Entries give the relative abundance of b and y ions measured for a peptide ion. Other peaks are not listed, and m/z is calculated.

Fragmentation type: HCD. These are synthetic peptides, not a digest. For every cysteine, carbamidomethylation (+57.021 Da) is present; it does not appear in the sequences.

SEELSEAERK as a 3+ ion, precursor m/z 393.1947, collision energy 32
(147.113;41) y1
(217.082;55) b2
(252.150;10) y4(2+)
(303.214;26) y2
(346.124;8) b3
(360.188;35) y6(2+)
(416.730;21) y7(2+)
(432.257;18) y3
(481.251;6) y8(2+)
(503.294;62) y4
(632.336;34) y5
(719.368;100) y6
(832.452;10) y7

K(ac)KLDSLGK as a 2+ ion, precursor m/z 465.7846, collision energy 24
(147.113;34) y1
(204.134;45) y2
(299.208;48) b2
(317.218;4) y3
(404.250;40) y4
(412.292;11) b3
(519.277;20) y5
(527.319;34) b4
(614.351;6) b5
(632.361;100) y6
(727.435;23) b6
(760.456;27) y7
(784.456;23) b7

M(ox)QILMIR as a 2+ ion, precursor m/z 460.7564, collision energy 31
(175.119;29) y1
(266.667;2) y4(2+)
(276.101;32) b2
(288.203;29) y2
(389.185;19) b3
(419.243;38) y3
(502.269;2) b4
(532.328;100) y4
(645.412;86) y5
(773.470;21) y6

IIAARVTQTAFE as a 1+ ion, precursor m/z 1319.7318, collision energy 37
(227.175;96) b2
(295.129;20) y2
(298.213;100) b3
(369.250;21) b4
(525.351;77) b5
(725.467;10) b7
(853.525;8) b8
(1025.610;9) b10
(1093.564;7) y10
(1172.679;14) b11

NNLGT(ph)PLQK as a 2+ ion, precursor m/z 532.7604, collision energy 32
(147.113;31) y1
(229.093;100) b2
(275.171;21) y2
(342.177;30) b3
(388.255;4) y3
(418.717;4) y7(2+)
(485.308;96) y4
(666.322;4) y5
(723.344;83) y6
(836.428;43) y7
(950.471;3) y8

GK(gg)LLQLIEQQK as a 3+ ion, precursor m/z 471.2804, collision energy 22
(147.113;3) y1
(263.671;7) b4(2+)
(266.640;1) y4(2+)
(275.171;4) y2
(300.167;5) b2
(323.182;24) y5(2+)
(327.700;31) b5(2+)
(379.724;14) y6(2+)
(384.242;21) b6(2+)
(403.230;9) y3
(413.251;20) b3
(440.784;8) b7(2+)
(443.753;4) y7(2+)
(500.295;4) y8(2+)
(505.306;1) b8(2+)
(526.335;22) b4
(532.273;100) y4
(556.837;1) y9(2+)
(645.357;86) y5
(654.393;56) b5
(758.441;58) y6
(767.477;61) b6
(880.561;3) b7
(886.499;8) y7

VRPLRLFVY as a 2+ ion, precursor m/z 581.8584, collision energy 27
(182.081;20) y1
(256.177;57) b2
(281.150;12) y2
(311.711;11) b5(2+)
(368.253;4) b6(2+)
(441.787;11) b7(2+)
(454.274;13) y7(2+)
(491.321;45) b8(2+)
(532.324;7) y8(2+)
(622.415;2) b5
(697.403;1) y5
(810.487;1) y6
(907.540;100) y7

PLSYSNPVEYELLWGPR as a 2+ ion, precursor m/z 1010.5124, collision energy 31
(175.119;4) y1
(211.144;19) b2
(272.172;4) y2
(298.176;25) b3
(329.193;19) y3
(461.239;6) b4
(515.273;17) y4
(548.271;8) b5
(628.357;10) y5
(662.314;10) b6
(679.859;3) y11(2+)
(741.441;10) y6
(759.367;2) b7
(858.436;2) b8
(870.483;10) y7
(1033.547;24) y8
(1162.589;21) y9
(1261.658;10) y10
(1358.710;100) y11
(1472.753;17) y12
(1559.785;19) y13
(1722.849;6) y14
(1809.881;7) y15

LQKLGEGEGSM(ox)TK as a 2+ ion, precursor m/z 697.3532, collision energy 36
(147.113;14) y1
(242.150;97) b2
(248.160;18) y2
(370.245;18) b3
(395.196;16) y3
(482.228;8) y4
(483.329;52) b4
(539.249;26) y5
(540.350;3) b5
(576.782;36) y11(2+)
(640.811;3) y12(2+)
(668.292;6) y6
(725.313;42) y7
(854.356;13) y8
(911.378;100) y9
(1024.462;60) y10
(1152.557;31) y11